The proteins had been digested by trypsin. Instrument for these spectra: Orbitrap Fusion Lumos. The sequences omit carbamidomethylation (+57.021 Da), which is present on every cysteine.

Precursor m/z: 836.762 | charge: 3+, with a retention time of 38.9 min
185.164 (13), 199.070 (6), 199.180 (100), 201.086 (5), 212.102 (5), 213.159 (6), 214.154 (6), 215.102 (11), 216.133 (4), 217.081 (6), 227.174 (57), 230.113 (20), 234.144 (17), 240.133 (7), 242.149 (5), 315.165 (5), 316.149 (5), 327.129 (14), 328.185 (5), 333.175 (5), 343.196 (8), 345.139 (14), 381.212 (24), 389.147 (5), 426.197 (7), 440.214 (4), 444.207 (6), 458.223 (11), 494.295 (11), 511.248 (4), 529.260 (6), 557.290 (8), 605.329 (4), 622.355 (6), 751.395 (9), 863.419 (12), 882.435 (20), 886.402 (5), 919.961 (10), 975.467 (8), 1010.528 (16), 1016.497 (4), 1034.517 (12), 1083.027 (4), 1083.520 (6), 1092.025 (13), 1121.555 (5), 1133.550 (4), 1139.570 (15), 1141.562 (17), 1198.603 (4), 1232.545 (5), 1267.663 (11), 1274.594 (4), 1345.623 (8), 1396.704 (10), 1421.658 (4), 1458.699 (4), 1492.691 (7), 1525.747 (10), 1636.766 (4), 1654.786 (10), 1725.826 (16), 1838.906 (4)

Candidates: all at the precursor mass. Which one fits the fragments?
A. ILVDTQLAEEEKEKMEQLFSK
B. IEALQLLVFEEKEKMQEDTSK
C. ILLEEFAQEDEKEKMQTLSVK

The answer is A.

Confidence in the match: 99%
Assigned peaks: 234.144 is y2; 381.212 is y3; 494.295 is y4; 622.355 is y5; 751.395 is y6; 882.435 is y7; 1010.528 is y8; 1139.570 is y9; 1267.663 is y10; 1396.704 is y11; 1525.747 is y12; 1654.786 is y13; 1725.826 is y14; 863.419 is y14 2+; 1838.906 is y15; 919.961 is y15 2+; 1034.517 is y17 2+; 1092.025 is y18 2+; 1141.562 is y19 2+; 227.174 is b2; 216.133 is y2-H2O; 605.329 is y5-NH3; 1121.555 is y9-H2O; 975.467 is y16-NH3 2+; 1083.027 is y18-H2O 2+; 1083.520 is y18-NH3 2+; 199.180 is a2; 185.164 is int LV-CO; 199.070 is int DT-H2O; 201.086 is int AE; 212.102 is int TQ-H2O; 213.159 is int LV; 214.154 is int QL-CO; 215.102 is int VD; 217.081 is int DT; 230.113 is int TQ; 242.149 is int QL; 316.149 is int VDT; 327.129 is int DTQ-H2O; 328.185 is int LVD; 343.196 is int TQL; 345.139 is int DTQ; 389.147 is int MEQ; 444.207 is int VDTQ; 458.223 is int DTQL